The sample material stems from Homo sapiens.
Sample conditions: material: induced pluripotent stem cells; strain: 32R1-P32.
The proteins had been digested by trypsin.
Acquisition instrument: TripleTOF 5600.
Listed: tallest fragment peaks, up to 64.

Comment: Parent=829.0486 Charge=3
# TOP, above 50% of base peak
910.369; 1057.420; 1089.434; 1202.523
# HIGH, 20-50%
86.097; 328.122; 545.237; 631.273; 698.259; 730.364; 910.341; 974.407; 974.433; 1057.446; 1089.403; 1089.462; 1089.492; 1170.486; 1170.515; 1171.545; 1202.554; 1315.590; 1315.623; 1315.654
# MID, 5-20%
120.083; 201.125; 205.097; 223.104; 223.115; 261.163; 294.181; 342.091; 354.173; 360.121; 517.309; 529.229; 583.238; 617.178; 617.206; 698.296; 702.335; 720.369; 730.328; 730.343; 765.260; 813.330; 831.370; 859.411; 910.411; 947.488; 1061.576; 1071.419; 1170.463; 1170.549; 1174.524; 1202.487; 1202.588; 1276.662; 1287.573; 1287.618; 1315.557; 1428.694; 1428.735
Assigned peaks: y2 +FK (294.181), y7 (910.369), y8 +F (1057.420), y9 +I (1170.515), b6 (631.273), b7 +V (730.343), b9 +ED (974.407), b10 +D (1089.434), b11 +L (1202.523), b12 +I (1315.623), b13 +I (1428.694), b10-H2O (1071.419), a11 (1174.524), a12 (1287.618), immonium L/I (86.097), immonium F (120.083)
First choice: DRTSGNVEDDLIIFPDDC[Carbamidomethyl]EFK (highly likely)
Modifications: carbamidomethylation on C18
Chemical formula: C106H161N27O40S
Mass error: +5.0 ppm
Backbone bonds with an ion: 9 of 20
From protein: Proteasomal ubiquitin receptor ADRM1 (ADRM1, Q16186)
Position in protein: 63-83
Neutral mass: 2484.124 Da